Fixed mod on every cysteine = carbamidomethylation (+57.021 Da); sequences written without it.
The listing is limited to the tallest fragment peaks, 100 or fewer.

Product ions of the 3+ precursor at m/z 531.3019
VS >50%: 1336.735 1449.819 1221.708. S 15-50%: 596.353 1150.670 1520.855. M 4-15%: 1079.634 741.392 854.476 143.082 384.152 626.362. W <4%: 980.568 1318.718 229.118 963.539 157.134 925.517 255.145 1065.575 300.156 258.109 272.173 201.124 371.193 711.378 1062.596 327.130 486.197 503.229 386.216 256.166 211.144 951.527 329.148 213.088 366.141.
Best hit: AALDAAVLRDPLNPR
ID confidence: 0.99
Alternatives: none
Theoretical neutral mass: 1590.8842 Da; Cleavages seen: 11 of 14; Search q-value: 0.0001; Source protein: Pre-mRNA-processing factor 39 isoform X1 (LOC113504863, A0A7E5WSK8); Organism: Trichoplusia ni; Observed mass: 1590.884 Da
Fragment assignments:
- b2, 143.082
- int LD-CO, 201.124
- int PL, 211.144
- int DP, 213.088
- int LD, 229.118
- y2-NH3, 255.145
- b3, 256.166
- int DAA, 258.109
- y2, 272.173
- int ALD, 300.156
- b4, 371.193
- y3, 386.216
- y5, 596.353
- y6, 711.378
- y8-NH3, 963.539
- y8, 980.568
- y9, 1079.634
- y10, 1150.670
- y11, 1221.708
- y12-H2O, 1318.718
- y12, 1336.735
- y13, 1449.819
- y14, 1520.855

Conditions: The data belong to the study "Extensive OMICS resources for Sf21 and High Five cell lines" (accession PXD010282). The study covers Spodoptera frugiperda and Trichoplusia ni. Recorded for this sample: strain: High Five; material: cells; extract: tryptic peptides, high pH reversed-phase prefractionated; method: MaxQuant Andromeda peak list, HCD FTMS. The digest was prepared with trypsin. The peak lists were processed by MaxQuant, which moves fragments of known charge to their 1+ m/z.